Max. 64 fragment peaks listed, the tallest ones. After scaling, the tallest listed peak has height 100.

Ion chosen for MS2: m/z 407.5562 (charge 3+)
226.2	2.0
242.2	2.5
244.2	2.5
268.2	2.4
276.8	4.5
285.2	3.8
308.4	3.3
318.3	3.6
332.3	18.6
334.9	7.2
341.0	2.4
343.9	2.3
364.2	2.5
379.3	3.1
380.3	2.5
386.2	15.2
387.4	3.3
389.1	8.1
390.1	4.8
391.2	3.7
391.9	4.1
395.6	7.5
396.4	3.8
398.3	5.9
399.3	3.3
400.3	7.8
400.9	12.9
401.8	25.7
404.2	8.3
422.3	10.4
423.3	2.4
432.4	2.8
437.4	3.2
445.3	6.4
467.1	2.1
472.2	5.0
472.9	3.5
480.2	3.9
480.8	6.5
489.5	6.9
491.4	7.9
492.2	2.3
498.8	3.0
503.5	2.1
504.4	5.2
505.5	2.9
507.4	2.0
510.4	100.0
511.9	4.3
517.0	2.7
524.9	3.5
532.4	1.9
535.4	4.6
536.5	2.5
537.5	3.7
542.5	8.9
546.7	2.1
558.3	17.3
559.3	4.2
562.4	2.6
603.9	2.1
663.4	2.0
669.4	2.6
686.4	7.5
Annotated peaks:
244.2,y2
445.3,y4
558.3,y5
686.4,y6
542.5,y9 2+
285.2,b2
422.3,b3
535.4,b4
663.4,b5
332.3,b5 2+
389.1,b6 2+
404.2,b3-H2O
401.8,prec-H2O 3+
423.3,b3 isotope
559.3,y5 isotope
Peptide matches:
1. HFHIQLSNPK - 0.99
Mods: none
Elemental formula: C56H85N17O14
Error: +0.5 ppm
Matched intensity: 31%
Bond coverage: 7 of 9
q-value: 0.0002
Protein: Integrin beta (ITGB4, A0A9L0RKR0)
Position in protein: 1079-1088
Order not fixed by the main ion series: S7-N8, P9-K10

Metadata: Material from Equus caballus was analysed. Protein digestion was performed with trypsin. Mass spectrometer used: Orbitrap Fusion. Expect fragment mass errors of up to 0.5 m/z.